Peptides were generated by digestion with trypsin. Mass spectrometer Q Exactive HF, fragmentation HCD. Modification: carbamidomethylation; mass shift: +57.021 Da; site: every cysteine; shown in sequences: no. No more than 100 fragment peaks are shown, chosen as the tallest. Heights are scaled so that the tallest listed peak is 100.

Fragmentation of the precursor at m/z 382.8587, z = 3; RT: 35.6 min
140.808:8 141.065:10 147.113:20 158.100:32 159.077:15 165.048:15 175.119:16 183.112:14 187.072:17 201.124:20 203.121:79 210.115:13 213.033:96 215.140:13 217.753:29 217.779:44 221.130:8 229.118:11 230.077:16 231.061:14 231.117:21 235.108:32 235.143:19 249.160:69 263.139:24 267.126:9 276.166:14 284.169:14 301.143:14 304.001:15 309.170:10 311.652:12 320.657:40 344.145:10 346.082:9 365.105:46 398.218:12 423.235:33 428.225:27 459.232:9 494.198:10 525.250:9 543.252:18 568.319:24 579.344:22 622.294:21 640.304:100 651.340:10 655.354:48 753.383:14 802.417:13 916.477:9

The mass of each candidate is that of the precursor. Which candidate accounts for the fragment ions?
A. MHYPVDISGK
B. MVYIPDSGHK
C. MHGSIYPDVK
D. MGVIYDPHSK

Answer: B
Count of matched b and y ions: 1 for A, 8 for B, 1 for C and 1 for D.

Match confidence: 99%
Assigned peaks: y1 147.113, y2 284.169, y4 428.225, y5 543.252, y6 640.304, y6^2 320.657, y7 753.383, b2 231.117, y6-18 622.294, y6-18^2 311.652, a2 203.121, internal-PDSGH 494.198